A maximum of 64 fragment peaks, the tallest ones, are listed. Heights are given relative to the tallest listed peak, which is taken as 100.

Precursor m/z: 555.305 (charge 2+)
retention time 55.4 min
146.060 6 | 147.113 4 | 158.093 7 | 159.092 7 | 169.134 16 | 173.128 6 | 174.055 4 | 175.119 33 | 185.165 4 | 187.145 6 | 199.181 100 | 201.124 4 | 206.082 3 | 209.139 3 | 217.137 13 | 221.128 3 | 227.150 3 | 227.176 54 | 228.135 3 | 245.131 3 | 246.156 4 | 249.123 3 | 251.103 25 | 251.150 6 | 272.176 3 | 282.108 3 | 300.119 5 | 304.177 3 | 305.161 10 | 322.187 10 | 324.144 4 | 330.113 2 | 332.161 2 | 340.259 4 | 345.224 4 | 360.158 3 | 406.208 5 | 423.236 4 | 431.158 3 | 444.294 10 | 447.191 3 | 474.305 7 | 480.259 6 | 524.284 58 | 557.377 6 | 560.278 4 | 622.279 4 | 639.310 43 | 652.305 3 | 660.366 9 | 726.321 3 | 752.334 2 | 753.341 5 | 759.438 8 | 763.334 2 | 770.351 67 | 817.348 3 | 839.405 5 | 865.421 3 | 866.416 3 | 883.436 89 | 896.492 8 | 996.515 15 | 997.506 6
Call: LLLMDTTFR 99%
Calculated monoisotopic mass: 1108.5951 Da
Explained intensity: 71%
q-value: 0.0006
Source protein: Pyruvate carboxylase, mitochondrial (PC, P11498)
Location: 563-571
Species: Homo sapiens
Observed mass: 1108.595 Da
Termini: one end was not made by the enzyme
Order not fixed by the main ion series: none
Fragment assignments: 158.093 = y1-NH3; 175.119 = y1; 199.181 = a2; 217.137 = int LM-CO; 221.128 = int TF-CO; 227.176 = b2; 245.131 = int LM; 249.123 = int TF; 304.177 = y2-H2O; 305.161 = y2-NH3; 322.187 = y2; 340.259 = b3; 360.158 = int LMD; 406.208 = y3-NH3; 423.236 = y3; 524.284 = y4; 622.279 = y5-NH3; 639.310 = y5; 752.334 = y6-H2O; 770.351 = y6; 865.421 = y7-H2O; 866.416 = y7-NH3; 883.436 = y7; 996.515 = y8

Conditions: This one is from Homo sapiens. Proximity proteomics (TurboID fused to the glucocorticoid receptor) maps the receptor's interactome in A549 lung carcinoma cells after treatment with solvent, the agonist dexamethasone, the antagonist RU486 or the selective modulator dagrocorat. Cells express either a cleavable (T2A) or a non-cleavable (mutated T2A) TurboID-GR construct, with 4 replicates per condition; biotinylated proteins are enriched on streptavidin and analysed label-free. Sample conditions: strain: A549; material: cells; extract: streptavidin pull-down of biotinylated proteins. The sample was digested using trypsin. Peptides were fragmented with HCD and the spectra were recorded on Q Exactive HF.